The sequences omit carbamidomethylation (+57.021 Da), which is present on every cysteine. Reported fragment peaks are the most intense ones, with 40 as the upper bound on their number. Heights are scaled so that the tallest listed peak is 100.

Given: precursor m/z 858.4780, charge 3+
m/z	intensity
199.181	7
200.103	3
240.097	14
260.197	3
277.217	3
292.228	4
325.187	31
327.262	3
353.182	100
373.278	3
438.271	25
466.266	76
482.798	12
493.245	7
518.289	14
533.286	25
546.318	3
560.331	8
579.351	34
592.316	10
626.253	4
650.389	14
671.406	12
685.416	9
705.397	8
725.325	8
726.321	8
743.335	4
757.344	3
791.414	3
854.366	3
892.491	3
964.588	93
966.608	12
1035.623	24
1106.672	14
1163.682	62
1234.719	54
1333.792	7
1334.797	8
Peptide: QQIILANQDGGTVAGAAPTFFVILK as its M+1 isotope - 85%; or other - 15%
Calculated monoisotopic mass: 2571.4061 Da | Intensity explained: 74% | Order taken from the database: Q1-T12, P18-V22, L24-K25
Identified fragments: 200.103 is AGA internal | 240.097 is b2-17 | 260.197 is y2 | 353.182 is b3-17 | 373.278 is y3 | 466.266 is b4-17 | 482.798 is y8(2+) | 493.245 is PTFF internal | 579.351 is b5-17 | 592.316 is PTFFV internal | 650.389 is b6-17 | 705.397 is PTFFVI internal | 892.491 is b8-17 | 964.588 is y8 | 1035.623 is y9 | 1106.672 is y10 | 1163.682 is y11 | 1234.719 is y12 | 1333.792 is y13 | 1334.797 is y13 iso1

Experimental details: The sample was taken from Homo sapiens. Sample conditions: strain: U2OS; treatment: untreated; time: 0 h; extract: His10-SUMO-2 conjugate purification (denaturing). The protease used was trypsin. Acquired with HCD fragmentation.